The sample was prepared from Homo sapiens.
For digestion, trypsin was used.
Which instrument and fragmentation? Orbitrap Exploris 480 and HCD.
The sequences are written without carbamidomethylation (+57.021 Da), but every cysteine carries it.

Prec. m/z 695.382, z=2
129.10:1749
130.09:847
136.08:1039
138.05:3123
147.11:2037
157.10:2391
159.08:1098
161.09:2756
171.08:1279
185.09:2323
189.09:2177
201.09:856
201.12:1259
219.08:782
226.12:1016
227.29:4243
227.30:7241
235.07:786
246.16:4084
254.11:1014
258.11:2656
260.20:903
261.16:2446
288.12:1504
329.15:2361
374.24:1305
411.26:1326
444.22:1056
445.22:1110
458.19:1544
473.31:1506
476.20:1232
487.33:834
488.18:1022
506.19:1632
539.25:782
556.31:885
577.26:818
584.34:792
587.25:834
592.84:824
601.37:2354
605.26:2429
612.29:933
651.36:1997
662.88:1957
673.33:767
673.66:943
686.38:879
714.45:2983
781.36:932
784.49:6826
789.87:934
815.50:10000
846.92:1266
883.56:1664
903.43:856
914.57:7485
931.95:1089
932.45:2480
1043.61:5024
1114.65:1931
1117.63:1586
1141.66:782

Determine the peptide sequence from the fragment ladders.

A precursor at m/z 695.382 with charge 2+ means a neutral mass of 1388.749 Da.

y ions read from the C-terminal end; the starting point is water plus a proton (19.018):
y1 147.11: +128.09 = K
y2 260.20: +113.09 = L/I
y4 473.31: +213.11 = a gap consistent with G + R, or N + V
y5 601.37: +128.06 = Q
y6 714.45: +113.08 = L/I
y7 815.50: +101.05 = T
y8 914.57: +99.07 = V
y9 1043.61: +129.04 = E
y10 1114.65: +71.04 = A
Last y ion to MH+: 275.11 = a gap consistent with M(+15.99) + Q

b series, reading in from the N-terminus, initial value a proton (1.007):
b2 189.09: +188.08 = a gap consistent with S + T
b? 476.20: +287.11 = a gap consistent with T + W

Given the precursor mass, the b ion at 189.09 and the y ion at 1114.65 break bonds that are 87.02 apart: S

Combined: [188.08]SAEVTLQ[213.11]LK. These steps give only the mass of each gap. I and L are not distinguished.

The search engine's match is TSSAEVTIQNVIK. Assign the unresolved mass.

- TS: calculated 188.080, observed 188.08
- NV: calculated 213.111, observed 213.11
Calculated mass 1388.751 Da; observed 1388.749 Da.

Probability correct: 0.99
Assignments: {"y7+": 815.50, "y8+": 914.57, "y9+": 1043.61, "y6+": 714.45, "a2+": 161.09, "b3-H2O+": 258.11, "b4-H2O+": 329.15, "y5+": 601.37, "b2+": 189.09, "y1+": 147.11, "y10+": 1114.65, "y1-H2O+": 129.10, "b5-H2O+": 458.19, "y4+": 473.31, "internal SAE": 288.12, "b2-H2O+": 171.08, "internal VT": 201.12, "b5+": 476.20, "internal SA": 159.08, "y2+": 260.20, "prec-H2O++": 686.38, "internal AE": 201.09, "y1-NH3+": 130.09, "y5-NH3+": 584.34}